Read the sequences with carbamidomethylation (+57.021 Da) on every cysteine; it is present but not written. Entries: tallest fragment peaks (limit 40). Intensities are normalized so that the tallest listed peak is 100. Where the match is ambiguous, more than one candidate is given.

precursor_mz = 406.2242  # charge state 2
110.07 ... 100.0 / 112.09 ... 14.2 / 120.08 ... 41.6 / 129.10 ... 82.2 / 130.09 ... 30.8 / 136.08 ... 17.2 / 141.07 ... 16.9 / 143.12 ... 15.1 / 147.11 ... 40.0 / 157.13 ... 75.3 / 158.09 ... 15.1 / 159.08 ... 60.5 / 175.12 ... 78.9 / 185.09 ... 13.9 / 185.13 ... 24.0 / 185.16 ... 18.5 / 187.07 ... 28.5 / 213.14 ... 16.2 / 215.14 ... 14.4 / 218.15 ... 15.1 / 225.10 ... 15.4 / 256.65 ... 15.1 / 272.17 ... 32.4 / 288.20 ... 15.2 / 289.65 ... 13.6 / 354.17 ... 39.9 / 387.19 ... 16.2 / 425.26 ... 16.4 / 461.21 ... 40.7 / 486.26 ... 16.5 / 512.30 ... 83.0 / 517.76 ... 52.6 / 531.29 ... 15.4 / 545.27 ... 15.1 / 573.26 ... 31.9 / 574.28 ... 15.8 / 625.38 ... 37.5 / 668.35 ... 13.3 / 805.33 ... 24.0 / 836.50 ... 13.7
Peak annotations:
175.12	y1 +R
288.20	y2 +L
425.26	y3 +H
512.30	y4 +S
256.65	y4^2
625.38	y5 +L
187.07	b2 +DA
387.19	b4 +LS
158.09	y1-NH3
159.08	a2
110.07	immonium H
112.09	immonium R-NH3
Sequence: DALSHLR
How sure: confident
Molecular formula: C34H58N12O11; Monoisotopic mass: 810.4348 Da; Error: -1.2 ppm; Backbone bonds with an ion: 5 of 6; Taxon: Homo sapiens; Observed mass: 810.434 Da; Stretches of unproven order: D1-A2

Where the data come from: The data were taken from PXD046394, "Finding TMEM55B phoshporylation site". Organism of origin: Homo sapiens. Sample conditions: strain: U2OS; material: cells; genotype: TMEM55B wild type-GFP expression (adenovirus); treatment: sodium arsenite; dose: 300 µM; time: 2 h; extract: GFP pull-down, gel band, chymotrypsin digest. Setup: Orbitrap Fusion Lumos, HCD.